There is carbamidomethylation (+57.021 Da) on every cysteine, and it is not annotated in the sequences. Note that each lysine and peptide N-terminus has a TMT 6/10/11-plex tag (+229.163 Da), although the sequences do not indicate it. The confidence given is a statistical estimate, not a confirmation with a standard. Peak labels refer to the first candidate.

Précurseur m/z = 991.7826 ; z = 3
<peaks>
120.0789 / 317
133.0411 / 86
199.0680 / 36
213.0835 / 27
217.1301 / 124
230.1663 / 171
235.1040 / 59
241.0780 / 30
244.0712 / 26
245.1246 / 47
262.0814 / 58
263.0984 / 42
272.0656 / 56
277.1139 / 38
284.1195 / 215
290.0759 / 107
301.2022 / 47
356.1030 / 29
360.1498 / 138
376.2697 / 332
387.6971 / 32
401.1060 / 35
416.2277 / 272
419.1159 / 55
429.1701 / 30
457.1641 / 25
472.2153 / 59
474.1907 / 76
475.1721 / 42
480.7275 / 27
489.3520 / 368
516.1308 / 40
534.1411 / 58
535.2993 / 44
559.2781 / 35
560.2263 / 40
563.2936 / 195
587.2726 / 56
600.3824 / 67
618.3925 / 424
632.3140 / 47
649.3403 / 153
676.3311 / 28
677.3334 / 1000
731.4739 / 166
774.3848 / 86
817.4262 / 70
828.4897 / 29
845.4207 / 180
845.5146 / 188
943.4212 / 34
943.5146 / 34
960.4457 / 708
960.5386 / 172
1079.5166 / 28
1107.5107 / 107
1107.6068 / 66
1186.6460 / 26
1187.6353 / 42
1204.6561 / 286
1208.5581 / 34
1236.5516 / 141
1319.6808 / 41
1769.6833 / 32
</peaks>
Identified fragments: {"376.2697": "y1", "489.3520": "y2", "618.3925": "y3", "731.4739": "y4", "845.5146": "y5", "960.5386": "y6", "1107.6068": "y7", "1204.6561": "y8", "1319.6808": "y9", "301.2022": "b1", "416.2277": "b2", "563.2936": "b3", "677.3334": "b4", "774.3848": "b5", "845.4207": "b6", "960.4457": "b7", "1107.5107": "b8", "1236.5516": "b9", "1769.6833": "b13", "600.3824": "y3-H2O", "828.4897": "y5-NH3", "943.5146": "y6-NH3", "1186.6460": "y8-H2O", "1187.6353": "y8-NH3", "943.4212": "b7-NH3", "535.2993": "a3", "649.3403": "a4", "817.4262": "a6", "1079.5166": "a8", "1208.5581": "a9", "213.0835": "internal DP", "217.1301": "internal PF-CO", "235.1040": "internal DF-CO", "245.1246": "internal PF", "262.0814": "internal EC-CO", "263.0984": "internal DF", "272.0656": "internal EC-H2O", "277.1139": "internal FE", "284.1195": "internal PAD", "290.0759": "internal EC", "360.1498": "internal DPF", "401.1060": "internal ECE-H2O", "419.1159": "internal ECE", "474.1907": "internal DFNP", "475.1721": "internal DPFD", "534.1411": "internal CEED", "560.2263": "internal PADFE", "587.2726": "internal PFDNL", "120.0789": "F immonium", "133.0411": "C(cam) immonium", "230.1663": "cleaved tag"}
Leading candidate: ADFNPADFECEEDPFDNLELK
Est. probability: 0.99
Formula: C126[13C]8H195N27[15N]2O45S | Theoretical neutral mass: 2972.3792 Da | Mass error: -17.9 ppm | Matched intensity: 94% | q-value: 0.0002

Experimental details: The sample originates from Mus musculus. Sample details: run type: fraction series; material: striatum; mixed conditions: vehicle + L-dopa and sitagliptin + L-dopa; fraction: fraction 05. The enzyme used for digestion was trypsin. Run on Orbitrap Exploris 240, fragmented with HCD.